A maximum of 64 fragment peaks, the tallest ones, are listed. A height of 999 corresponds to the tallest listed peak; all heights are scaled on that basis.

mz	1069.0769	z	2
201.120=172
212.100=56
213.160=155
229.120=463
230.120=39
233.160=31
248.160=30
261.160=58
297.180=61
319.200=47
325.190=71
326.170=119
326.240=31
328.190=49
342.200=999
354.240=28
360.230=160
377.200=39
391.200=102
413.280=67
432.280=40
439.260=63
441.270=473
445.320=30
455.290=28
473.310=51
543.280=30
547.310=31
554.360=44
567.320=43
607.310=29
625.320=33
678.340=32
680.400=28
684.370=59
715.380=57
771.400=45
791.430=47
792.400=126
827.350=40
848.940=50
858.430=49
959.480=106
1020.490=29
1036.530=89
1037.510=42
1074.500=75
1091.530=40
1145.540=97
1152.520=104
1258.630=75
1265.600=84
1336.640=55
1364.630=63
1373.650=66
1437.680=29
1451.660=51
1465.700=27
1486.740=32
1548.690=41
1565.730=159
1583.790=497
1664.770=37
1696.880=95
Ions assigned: y2 248.160; y3 319.200; y4 432.280; y5 547.310; y6 684.370; y7 771.400; y8 858.430; y9 959.480; y10 1074.500; y11 1145.540; y12 1258.630; y13 1373.650; y14 1486.740; y15 1583.790; y15++ 792.400; y16 1696.880; y16++ 848.940; b2 229.120; b3 342.200; b4 441.270; b5 554.360; a2 201.120; internal LV 213.160; internal PLD 326.170; internal PLDLAD 625.320
First choice: DILVLPLDLADTSSHDIATK
Probability correct: 99%
Mods: none | Theoretical neutral mass: 2136.1314 Da | Error: +3.7 ppm | Matched intensity: 65% | Measured neutral mass: 2136.139 Da

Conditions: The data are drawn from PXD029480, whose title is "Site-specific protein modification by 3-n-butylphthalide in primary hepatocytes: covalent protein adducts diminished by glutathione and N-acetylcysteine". The biological material was derived from Rattus norvegicus. Digestion was done with trypsin. The data come from Q Exactive HF-X.